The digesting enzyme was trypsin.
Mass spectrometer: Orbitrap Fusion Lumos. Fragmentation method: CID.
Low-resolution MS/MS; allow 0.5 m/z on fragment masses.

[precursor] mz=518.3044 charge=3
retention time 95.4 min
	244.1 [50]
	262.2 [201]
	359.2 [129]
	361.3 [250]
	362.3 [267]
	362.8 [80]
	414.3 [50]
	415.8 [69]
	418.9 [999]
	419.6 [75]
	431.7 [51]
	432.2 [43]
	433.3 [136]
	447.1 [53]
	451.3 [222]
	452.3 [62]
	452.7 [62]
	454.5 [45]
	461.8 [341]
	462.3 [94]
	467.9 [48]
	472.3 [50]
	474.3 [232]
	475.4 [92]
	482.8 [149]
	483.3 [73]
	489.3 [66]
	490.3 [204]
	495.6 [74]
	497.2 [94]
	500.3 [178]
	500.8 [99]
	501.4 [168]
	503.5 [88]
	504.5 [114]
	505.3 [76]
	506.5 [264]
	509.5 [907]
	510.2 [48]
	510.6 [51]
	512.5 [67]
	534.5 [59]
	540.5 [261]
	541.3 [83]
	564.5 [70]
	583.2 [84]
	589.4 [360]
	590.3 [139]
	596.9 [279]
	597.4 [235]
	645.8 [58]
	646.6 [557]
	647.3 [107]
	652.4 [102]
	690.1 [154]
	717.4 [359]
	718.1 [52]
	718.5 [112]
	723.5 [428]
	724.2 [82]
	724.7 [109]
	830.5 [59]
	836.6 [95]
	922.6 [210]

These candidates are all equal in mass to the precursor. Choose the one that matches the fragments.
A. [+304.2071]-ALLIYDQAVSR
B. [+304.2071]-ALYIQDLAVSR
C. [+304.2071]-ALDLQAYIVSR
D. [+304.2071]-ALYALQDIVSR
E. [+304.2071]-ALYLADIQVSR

Option D. Ion types: b and y; matched: 6 for A, 7 for B, 9 for C, 13 for D and 9 for E.

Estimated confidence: 0.99
Peak labels: 244.1 is y(2)-H2O | 262.2 is y(2) | 359.2 is y(6)++ | 361.3 is y(3) | 415.8 is y(7)++ | 418.9 is b(5)++ | 451.3 is y(8)++ | 474.3 is y(4) | 475.4 is y(4) M+1 | 482.8 is b(6)++ | 489.3 is b(2) | 540.5 is b(7)++ | 589.4 is y(5) or y(10)++ | 596.9 is b(8)++ | 646.6 is b(9)++ | 652.4 is b(3) | 690.1 is b(10)++ | 717.4 is y(6) | 723.5 is b(4) | 830.5 is y(7) | 836.6 is b(5)